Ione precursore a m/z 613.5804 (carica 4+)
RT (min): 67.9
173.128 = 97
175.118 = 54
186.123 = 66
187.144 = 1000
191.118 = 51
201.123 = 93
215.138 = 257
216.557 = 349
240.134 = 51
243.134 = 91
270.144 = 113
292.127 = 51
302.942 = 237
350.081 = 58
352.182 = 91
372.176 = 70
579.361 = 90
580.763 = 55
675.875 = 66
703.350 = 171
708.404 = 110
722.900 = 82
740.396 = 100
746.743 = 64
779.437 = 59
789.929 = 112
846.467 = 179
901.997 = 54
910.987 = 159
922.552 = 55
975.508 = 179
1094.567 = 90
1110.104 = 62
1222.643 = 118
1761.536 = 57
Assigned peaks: {"int(IS-CO)": 173.128, "y1": 175.118, "a2": 187.144, "int(IS)": 201.123, "b2": 215.138, "int(LE)": 243.134, "int(LEE)": 372.176, "y4": 579.361, "y11++": 675.875, "y5": 708.404, "y12++": 740.396, "y13++": 789.929, "y14++": 846.467, "y15-H2O++": 901.997, "y15++": 910.987, "y7": 922.552, "y16++": 975.508, "y9": 1094.567, "y10": 1222.643}
Suggested sequence: TISSLEEIVEKQGDTIEYLKR (0.99)
Modifications: none
Formula: C107H179N27O38
Precursor error: +0.8 ppm
Intensity explained: 65%
Bonds covered: 13 of 20
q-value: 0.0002
Protein match: Transmembrane protein 192 (TMEM192, Q8IY95)
Position in protein: 227-247
Precursor neutral mass: 2450.292 Da

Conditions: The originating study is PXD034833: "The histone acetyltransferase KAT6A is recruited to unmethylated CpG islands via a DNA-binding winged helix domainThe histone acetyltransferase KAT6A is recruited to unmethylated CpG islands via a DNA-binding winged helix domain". The sample is from Homo sapiens. Recorded for this sample: strain: HEK293; material: cells; extract: FLAG immunoprecipitation. The sample was digested using trypsin. Spectra were recorded on Q Exactive HF using HCD fragmentation.